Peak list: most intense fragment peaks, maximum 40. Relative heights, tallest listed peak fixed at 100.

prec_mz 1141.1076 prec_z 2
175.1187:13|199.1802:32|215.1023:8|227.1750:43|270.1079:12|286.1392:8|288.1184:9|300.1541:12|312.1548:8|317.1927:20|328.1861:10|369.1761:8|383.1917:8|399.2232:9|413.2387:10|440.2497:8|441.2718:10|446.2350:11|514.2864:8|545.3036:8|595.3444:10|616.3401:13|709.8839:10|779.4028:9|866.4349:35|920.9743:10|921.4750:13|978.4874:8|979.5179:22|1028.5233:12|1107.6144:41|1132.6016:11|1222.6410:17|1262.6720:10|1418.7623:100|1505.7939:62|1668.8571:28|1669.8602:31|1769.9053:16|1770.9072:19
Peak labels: y1 = 175.1187, a2 = 199.1802, internal-VD = 215.1023, b2 = 227.1750, internal-DAT-H2O = 270.1079, internal-VDA = 286.1392, internal-DAT = 288.1184, internal-AVE = 300.1541, internal-PVD = 312.1548, y3 = 317.1927, internal-LVD = 328.1861, internal-LVDA = 399.2232, internal-PVDK = 440.2497, b4 = 441.2718, y4 = 446.2350, y5 = 545.3036, b6-H2O = 595.3444, y6 = 616.3401, y13++ = 709.8839, y7 = 779.4028, y8 = 866.4349, y17++ = 920.9743, y17++ iso1 = 921.4750, y18++ = 978.4874, y9 = 979.5179, y10 = 1107.6144, precursor-NH3++ = 1132.6016, y11 = 1222.6410, y13 = 1418.7623, y14 = 1505.7939, y15 = 1668.8571, y15 iso1 = 1669.8602, y16 = 1769.9053, y16 iso1 = 1770.9072
Rank 1: LLVDATYSPVDKISYAVEAAR 99%
Theoretical neutral mass: 2280.2002 Da
Precursor mass error: +0.2 ppm
Backbone bonds with an ion: 17 of 20
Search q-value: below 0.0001
Organism: Aliivibrio salmonicida
Order not fixed by the main ion series: P9-V10

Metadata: The sample is from Aliivibrio salmonicida LFI1238. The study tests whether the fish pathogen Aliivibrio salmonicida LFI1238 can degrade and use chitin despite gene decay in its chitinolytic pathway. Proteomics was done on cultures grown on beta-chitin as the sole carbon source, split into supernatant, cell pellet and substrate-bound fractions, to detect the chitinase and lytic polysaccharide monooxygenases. The sample: strain: LFI1238; medium: minimal medium with 1% beta-chitin as sole carbon source; time: mid-exponential phase. The enzyme used for digestion was trypsin. Instrument: Q Exactive (fragmentation by HCD).